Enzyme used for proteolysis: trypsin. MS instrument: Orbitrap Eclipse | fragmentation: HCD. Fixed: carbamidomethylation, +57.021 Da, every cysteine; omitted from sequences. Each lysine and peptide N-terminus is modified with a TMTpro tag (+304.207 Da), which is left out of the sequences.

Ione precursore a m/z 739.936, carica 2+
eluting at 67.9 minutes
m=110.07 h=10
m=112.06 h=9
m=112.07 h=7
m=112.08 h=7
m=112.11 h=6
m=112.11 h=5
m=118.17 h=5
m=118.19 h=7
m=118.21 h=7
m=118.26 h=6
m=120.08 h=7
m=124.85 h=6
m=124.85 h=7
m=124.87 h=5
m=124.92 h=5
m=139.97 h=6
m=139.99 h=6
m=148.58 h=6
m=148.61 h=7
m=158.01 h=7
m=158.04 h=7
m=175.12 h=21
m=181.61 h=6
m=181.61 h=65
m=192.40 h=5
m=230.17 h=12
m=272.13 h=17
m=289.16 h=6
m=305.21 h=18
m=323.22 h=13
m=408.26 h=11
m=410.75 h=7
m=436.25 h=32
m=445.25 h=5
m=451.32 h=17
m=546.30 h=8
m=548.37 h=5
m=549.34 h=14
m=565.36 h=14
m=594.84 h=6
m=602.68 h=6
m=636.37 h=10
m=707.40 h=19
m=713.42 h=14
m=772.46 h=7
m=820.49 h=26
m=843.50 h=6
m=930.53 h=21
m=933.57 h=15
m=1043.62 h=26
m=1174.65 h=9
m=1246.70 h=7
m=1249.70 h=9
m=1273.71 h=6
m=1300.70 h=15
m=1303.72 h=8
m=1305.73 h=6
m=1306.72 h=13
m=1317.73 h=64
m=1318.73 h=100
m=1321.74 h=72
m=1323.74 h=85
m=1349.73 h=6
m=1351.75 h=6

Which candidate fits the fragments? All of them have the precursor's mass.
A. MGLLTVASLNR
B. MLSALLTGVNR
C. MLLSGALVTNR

Answer: B
The matched b and y ions number 5 for A, 14 for B and 6 for C.

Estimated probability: 0.99
Annotated peaks:
175.12 y(1)
272.13 y(2)-NH3
289.16 y(2)
305.21 tag ion
408.26 a(1)
436.25 b(1)
445.25 y(4)
546.30 y(5)
549.34 b(2)
636.37 b(3)
707.40 b(4)
772.46 y(7)
820.49 b(5)
843.50 y(8)
930.53 y(9)
933.57 b(6)
1043.62 y(10)